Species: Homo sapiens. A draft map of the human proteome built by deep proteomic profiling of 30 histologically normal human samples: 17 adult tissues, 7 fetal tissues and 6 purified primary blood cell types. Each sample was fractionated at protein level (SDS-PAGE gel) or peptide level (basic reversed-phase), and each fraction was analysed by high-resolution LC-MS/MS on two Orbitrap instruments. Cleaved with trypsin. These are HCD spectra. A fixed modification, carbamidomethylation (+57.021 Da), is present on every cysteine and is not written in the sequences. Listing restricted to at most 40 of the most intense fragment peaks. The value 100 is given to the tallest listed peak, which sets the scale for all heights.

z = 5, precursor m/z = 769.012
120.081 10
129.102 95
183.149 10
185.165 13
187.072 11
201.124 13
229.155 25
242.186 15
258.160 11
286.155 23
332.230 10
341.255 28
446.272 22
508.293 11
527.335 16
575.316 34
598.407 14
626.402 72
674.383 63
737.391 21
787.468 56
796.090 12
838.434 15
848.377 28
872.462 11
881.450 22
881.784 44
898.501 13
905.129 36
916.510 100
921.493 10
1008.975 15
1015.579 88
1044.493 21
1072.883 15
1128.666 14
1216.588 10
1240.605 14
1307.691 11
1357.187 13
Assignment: KLVWVPSDKSGFEPASLKEEVGEEAIVELVENGKK, 90%
Modified residues: none; Calculated mass: 3840.0197 Da; Bond coverage: 16 of 34; Observed mass: 3840.024 Da
Ions assigned:
y3	332.230
y4	446.272
y5	575.316
y6	674.383
y7	787.468
y8	916.510
y9	1015.579
y9++	508.293
y10	1128.666
b2	242.186
b3	341.255
b4	527.335
b5	626.402
b13++	737.391
b17++	921.493
b23+++	838.434
b24+++	881.450
b25++	1357.187
b25+++	905.129
y1-H2O	129.102
y8-H2O	898.501
a5	598.407
int(GE)	187.072
int(SL)	201.124
int(VW-CO)	258.160
int(VW)	286.155
imm F	120.081
b24+++ 13C	881.784